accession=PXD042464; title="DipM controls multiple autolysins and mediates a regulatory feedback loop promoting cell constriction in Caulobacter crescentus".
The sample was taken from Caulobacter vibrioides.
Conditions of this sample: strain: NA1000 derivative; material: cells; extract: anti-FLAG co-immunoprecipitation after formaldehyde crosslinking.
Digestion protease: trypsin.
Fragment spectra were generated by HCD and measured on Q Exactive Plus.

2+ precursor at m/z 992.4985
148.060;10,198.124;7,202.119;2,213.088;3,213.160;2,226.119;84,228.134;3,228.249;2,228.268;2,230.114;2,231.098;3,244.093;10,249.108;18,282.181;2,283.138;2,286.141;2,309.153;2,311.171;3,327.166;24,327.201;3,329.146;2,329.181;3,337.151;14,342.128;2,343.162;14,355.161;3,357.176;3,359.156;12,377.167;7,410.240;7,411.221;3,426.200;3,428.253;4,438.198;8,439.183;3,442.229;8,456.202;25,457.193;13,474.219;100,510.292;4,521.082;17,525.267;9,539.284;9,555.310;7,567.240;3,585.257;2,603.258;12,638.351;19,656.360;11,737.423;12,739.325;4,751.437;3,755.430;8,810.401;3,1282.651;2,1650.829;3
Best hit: VLDGAVTVLDGNAGVEPQTE
Match probability: 0.99
Not ruled out: nothing close
Modified residues: none
Chemical formula: C84H138N22O33
Mass error: +1.4 ppm
Bonds covered: 9 of 19
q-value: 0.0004
Organism: Caulobacter vibrioides
Observed mass: 1982.982 Da
Specificity: one end was not made by the enzyme
Stretches of unproven order: V1-L2, D3-V6, L9-V15
Peak identities: {"148.060": "y1", "249.108": "y2", "377.167": "y3", "474.219": "y4", "603.258": "y5", "213.160": "b2", "555.310": "b6", "656.360": "b7", "755.430": "b8", "231.098": "y2-H2O", "359.156": "y3-H2O", "457.193": "y4-NH3", "585.257": "y5-H2O", "638.351": "b7-H2O", "737.423": "b8-H2O", "198.124": "internal PQ-CO", "202.119": "internal QT-CO", "226.119": "internal PQ", "228.134": "internal GAV", "230.114": "internal QT", "244.093": "internal DGA", "286.141": "internal LDG", "309.153": "internal PQT-H2O", "327.166": "internal PQT", "329.181": "internal GAVT", "337.151": "internal EPQ-H2O", "343.162": "internal DGAV", "355.161": "internal EPQ", "357.176": "internal LDGA"}